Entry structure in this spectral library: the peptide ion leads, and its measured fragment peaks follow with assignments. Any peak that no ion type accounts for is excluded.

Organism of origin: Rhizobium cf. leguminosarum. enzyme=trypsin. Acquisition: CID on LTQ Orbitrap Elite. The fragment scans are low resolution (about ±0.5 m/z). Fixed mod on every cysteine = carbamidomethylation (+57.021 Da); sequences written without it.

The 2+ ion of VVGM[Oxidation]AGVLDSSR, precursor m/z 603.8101
349.0 [23] [y3]
403.0 [19] [b4]
446.1 [18] [a5 or y4-H2O]
464.0 [36] [y4]
474.1 [21] [b5]
504.6 [80] [y10++]
531.1 [7] [b6]
554.3 [21] [y11++]
559.3 [7] [y5-H2O]
560.2 [8] [y5-NH3]
577.2 [76] [y5]
578.2 [18] [y5 iso1]
594.7 [45] [precursor-H2O++]
630.2 [24] [b7]
631.2 [10] [b7 iso1]
676.2 [20] [y6]
733.3 [68] [y7]
734.3 [20] [y7 iso1]
743.3 [12] [b8]
804.3 [56] [y8]
805.4 [15] [y8 iso1]
1008.4 [100] [y10]
1009.4 [27] [y10 iso1]
Confidence: 0.99

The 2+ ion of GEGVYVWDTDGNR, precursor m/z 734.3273
315.0 [12] [a4]
343.0 [7] [b4]
346.0 [4] [y3]
461.1 [7] [y4]
478.2 [7] [a5]
488.2 [6] [b5-H2O]
489.1 [2] [b5-H2O iso1]
506.2 [11] [b5]
507.1 [4] [b5 iso1]
562.2 [10] [y5]
563.1 [3] [y5 iso1]
577.2 [9] [a6]
587.2 [17] [b6-H2O]
588.2 [5] [b6-H2O iso1]
605.2 [30] [b6]
606.2 [6] [b6 iso1]
641.2 [4] [y11++]
659.3 [2] [y6-H2O]
677.2 [30] [y6]
678.1 [5] [y6 iso1]
725.3 [6] [precursor-H2O++]
763.3 [3] [a7]
773.3 [8] [b7-H2O]
774.3 [2] [b7-H2O iso1]
791.3 [7] [b7]
792.3 [4] [b7 iso1]
845.3 [3] [y7-H2O]
863.3 [100] [y7]
864.3 [32] [y7 iso1]
906.4 [4] [b8]
907.3 [2] [b8 iso1]
944.4 [3] [y8-H2O]
962.4 [39] [y8]
963.4 [20] [y8 iso1]
1007.4 [5] [b9]
1008.5 [2] [b9 iso1]
1122.5 [3] [b10]
1125.4 [59] [y9]
1126.5 [29] [y9 iso1]
Confidence: 0.99

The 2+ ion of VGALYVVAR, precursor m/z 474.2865
156.8 [8] [b2]
174.9 [6] [y1]
227.9 [20] [b3]
245.9 [12] [y2]
341.0 [33] [b4]
345.0 [24] [y3]
444.2 [49] [y4]
445.0 [10] [y4 iso1]
465.1 [25] [precursor-H2O++]
504.2 [23] [b5]
505.0 [5] [b5 iso1]
603.2 [13] [b6]
604.1 [5] [b6 iso1]
607.2 [100] [y5]
608.2 [26] [y5 iso1]
702.3 [7] [b7]
720.3 [24] [y6]
721.3 [9] [y6 iso1]
773.3 [5] [b8]
774.1 [2] [b8 iso1]
791.3 [12] [y7]
792.4 [4] [y7 iso1]
848.4 [7] [y8]
849.4 [4] [y8 iso1]
Confidence: 0.99